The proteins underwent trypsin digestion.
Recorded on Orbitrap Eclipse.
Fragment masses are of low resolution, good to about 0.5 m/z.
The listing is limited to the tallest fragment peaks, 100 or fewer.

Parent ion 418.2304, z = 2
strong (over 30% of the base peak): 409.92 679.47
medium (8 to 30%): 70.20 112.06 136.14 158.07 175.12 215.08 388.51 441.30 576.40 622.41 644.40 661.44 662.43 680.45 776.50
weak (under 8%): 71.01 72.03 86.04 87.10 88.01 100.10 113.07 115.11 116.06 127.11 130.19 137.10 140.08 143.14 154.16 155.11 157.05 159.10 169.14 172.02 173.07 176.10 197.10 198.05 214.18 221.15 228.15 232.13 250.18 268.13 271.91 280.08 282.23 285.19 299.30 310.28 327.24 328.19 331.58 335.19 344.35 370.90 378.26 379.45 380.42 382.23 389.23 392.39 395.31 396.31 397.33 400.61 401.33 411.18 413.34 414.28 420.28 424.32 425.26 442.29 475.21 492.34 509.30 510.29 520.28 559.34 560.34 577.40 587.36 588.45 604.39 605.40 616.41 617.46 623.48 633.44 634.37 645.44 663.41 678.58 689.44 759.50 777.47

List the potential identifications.
- RGLNYGR | confident, 99%

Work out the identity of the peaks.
[(175.12, "y1"), (232.13, "y2"), (395.31, "y3"), (509.30, "y4"), (622.41, "y5"), (679.47, "y6"), (327.24, "b3"), (441.30, "b4"), (604.39, "b5"), (661.44, "b6"), (158.07, "y1-NH3"), (215.08, "y2-NH3"), (378.26, "y3-NH3"), (197.10, "b2-NH3"), (424.32, "b4-NH3"), (587.36, "b5-NH3"), (644.40, "b6-NH3"), (299.30, "a3"), (413.34, "a4"), (576.40, "a5"), (633.44, "a6"), (136.14, "Y immonium"), (425.26, "b4-NH3 M+1"), (442.29, "b4 M+1"), (510.29, "y4 M+1"), (588.45, "b5-NH3 M+1"), (623.48, "y5 M+1"), (645.44, "b6-NH3 M+1"), (680.45, "y6 M+1")]

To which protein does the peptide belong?
NADH-ubiquinone reductase complex 1 MLRQ subunit (TGME49_306670, A0A125YY21), residues 167 to 173.